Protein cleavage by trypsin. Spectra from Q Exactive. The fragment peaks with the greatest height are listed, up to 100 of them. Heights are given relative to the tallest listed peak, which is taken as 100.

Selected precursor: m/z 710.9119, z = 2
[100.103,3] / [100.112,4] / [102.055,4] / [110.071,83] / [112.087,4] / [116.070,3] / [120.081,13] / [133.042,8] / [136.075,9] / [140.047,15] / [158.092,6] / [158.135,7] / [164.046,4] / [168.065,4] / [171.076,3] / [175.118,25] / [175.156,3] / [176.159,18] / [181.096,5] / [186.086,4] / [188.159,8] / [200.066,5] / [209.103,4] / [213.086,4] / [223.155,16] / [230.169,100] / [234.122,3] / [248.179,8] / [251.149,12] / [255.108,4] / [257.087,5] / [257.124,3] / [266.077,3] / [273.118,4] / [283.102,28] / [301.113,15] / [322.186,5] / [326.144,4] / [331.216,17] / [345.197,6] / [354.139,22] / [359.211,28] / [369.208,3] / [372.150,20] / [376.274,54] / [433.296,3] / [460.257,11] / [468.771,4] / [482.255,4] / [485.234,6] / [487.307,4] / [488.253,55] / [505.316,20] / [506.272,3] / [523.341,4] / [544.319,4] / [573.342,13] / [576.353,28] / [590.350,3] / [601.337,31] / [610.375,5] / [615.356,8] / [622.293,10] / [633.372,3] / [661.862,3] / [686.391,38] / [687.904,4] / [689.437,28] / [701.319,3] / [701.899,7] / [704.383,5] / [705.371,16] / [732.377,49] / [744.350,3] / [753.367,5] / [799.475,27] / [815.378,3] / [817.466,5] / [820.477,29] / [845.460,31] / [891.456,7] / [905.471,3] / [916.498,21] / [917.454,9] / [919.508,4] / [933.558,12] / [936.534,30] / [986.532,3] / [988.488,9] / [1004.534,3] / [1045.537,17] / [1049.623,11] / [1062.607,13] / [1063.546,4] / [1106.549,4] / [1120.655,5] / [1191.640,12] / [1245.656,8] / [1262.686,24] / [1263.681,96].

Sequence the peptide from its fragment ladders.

The neutral mass of the precursor (m/z 710.9119, 2+) is 1419.809 Da.

Stepping through the y ions from the C-terminus, beginning from water plus a proton (19.018):
y1 376.274: +357.256 = K(+229.16)
y2 505.316: +129.042 = E
y3 576.353: +71.037 = A
y4 689.437: +113.084 = L/I
y5 820.477: +131.040 = M
y6 933.558: +113.081 = L/I
y7 1062.607: +129.049 = E
Intact peptide (MH+) less the final y ion: 358.21 = E with the terminal +229.16

The b-ion series, read from the N-terminus, with a start of 1.007 (one proton):
b1 359.211: +358.204 = E with the terminal +229.16
b2 488.253: +129.042 = E
b3 601.337: +113.084 = L/I
b4 732.377: +131.040 = M
b5 845.460: +113.083 = L/I
b6 916.498: +71.038 = A
b7 1045.537: +129.039 = E
Step from the final b ion to the whole peptide (MH+ - H2O): 357.27 = K(+229.16)

The sequence assigned to this spectrum is (tmt)-EEIMLAEK(tmt), and its computed mass is 1419.805 Da. The mass differences alone cannot distinguish L from I.

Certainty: 0.99
Matched peaks:
376.274 → y1
505.316 → y2
576.353 → y3
689.437 → y4
820.477 → y5
933.558 → y6
1062.607 → y7
359.211 → b1
488.253 → b2
601.337 → b3
732.377 → b4
845.460 → b5
916.498 → b6
1045.537 → b7
487.307 → y2-H2O
331.216 → a1
460.257 → a2
573.342 → a3
704.383 → a4
817.466 → a5
701.899 → precursor-H2O++
102.055 → immonium E
230.169 → whole tag